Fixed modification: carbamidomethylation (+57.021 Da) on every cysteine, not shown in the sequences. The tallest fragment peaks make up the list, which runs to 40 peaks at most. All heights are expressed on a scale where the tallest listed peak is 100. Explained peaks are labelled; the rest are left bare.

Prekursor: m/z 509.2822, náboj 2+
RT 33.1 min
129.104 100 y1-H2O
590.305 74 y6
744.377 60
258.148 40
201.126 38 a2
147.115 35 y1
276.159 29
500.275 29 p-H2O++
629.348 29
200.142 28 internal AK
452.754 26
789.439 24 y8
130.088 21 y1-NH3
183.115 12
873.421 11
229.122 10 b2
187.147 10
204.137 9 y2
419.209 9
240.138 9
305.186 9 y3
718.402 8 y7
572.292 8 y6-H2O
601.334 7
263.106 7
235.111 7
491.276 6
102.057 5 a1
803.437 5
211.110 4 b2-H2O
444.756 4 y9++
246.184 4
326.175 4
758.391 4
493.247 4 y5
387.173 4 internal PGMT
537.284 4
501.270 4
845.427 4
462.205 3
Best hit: EVAKPGMTGK, probability 0.99
PTMs: none | Molecular formula: C43H76N12O14S | Theoretical neutral mass: 1016.5325 Da | Share of listed intensity explained: 59% | Peptide ends: one end was not made by the enzyme | Residues the ladder does not order: G6-M7

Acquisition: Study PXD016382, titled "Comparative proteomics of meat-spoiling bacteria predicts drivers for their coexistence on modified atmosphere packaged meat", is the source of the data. The digest was prepared with trypsin. Precursors were fragmented using HCD; instrument: Q Exactive HF-X.